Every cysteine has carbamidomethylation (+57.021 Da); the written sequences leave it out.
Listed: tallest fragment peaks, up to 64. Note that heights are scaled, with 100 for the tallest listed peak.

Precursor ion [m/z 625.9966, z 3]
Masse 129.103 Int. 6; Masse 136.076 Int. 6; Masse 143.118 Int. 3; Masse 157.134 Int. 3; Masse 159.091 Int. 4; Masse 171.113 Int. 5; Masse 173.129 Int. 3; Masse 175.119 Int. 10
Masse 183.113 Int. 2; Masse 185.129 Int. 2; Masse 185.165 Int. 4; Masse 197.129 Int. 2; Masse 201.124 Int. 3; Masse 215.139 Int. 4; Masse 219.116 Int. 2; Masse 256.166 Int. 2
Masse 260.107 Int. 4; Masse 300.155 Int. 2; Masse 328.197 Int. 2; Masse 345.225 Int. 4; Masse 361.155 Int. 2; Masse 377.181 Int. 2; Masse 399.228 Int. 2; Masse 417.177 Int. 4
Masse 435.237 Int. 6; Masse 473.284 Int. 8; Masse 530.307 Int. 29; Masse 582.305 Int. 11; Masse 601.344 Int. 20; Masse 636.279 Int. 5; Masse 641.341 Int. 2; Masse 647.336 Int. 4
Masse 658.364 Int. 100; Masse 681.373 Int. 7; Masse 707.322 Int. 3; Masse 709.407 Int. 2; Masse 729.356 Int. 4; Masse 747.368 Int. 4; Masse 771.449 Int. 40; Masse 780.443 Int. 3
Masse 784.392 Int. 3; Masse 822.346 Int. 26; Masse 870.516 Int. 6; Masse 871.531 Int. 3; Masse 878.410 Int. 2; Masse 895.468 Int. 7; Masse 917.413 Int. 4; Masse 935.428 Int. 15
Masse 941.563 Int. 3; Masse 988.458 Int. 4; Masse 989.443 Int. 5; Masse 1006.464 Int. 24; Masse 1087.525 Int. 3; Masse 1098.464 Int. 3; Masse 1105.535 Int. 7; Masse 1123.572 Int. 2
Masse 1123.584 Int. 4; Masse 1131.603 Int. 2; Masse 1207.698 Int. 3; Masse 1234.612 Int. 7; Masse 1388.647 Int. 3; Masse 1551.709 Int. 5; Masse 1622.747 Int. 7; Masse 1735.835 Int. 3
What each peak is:
658.36 y8
771.45 y9
530.31 y6
822.35 b7
1006.46 b9
601.34 y7
935.43 b8
175.12 y1
473.28 y5
1105.54 b10
870.52 y10
171.11 internal AV
636.28 b5
989.44 b9-NH3
988.46 b9-H2O
345.23 y3
260.11 b2
917.41 b8-H2O
1087.53 b10-H2O
143.12 internal AV-CO
707.32 b6
871.53 y10 M+1
941.56 y11
157.13 internal LA-CO
399.23 internal DLAV
328.20 y3-NH3
377.18 internal QTF
641.34 y8-NH3
300.16 internal ADL
185.13 internal LA
361.16 b3
Top candidate: MQTFQADLAVIGAGGAGLR (0.99)
Mods: none
Calculated mass: 1874.9673 Da
Mass error: +0.4 ppm
Explained intensity: 72%
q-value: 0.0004
Precursor neutral mass: 1874.968 Da

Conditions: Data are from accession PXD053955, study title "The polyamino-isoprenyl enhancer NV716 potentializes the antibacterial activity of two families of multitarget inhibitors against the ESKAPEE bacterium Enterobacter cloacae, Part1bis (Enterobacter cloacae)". Sample source (organism): Enterobacter cloacae. Sample details: strain: ATCC 23355; material: cell lysate; extract: streptavidin enrichment of click-labelled proteins. Protease for the digest: trypsin. Acquisition was done on Q Exactive Plus. Fragments with a clear isotope pattern were recalculated as singly charged ions.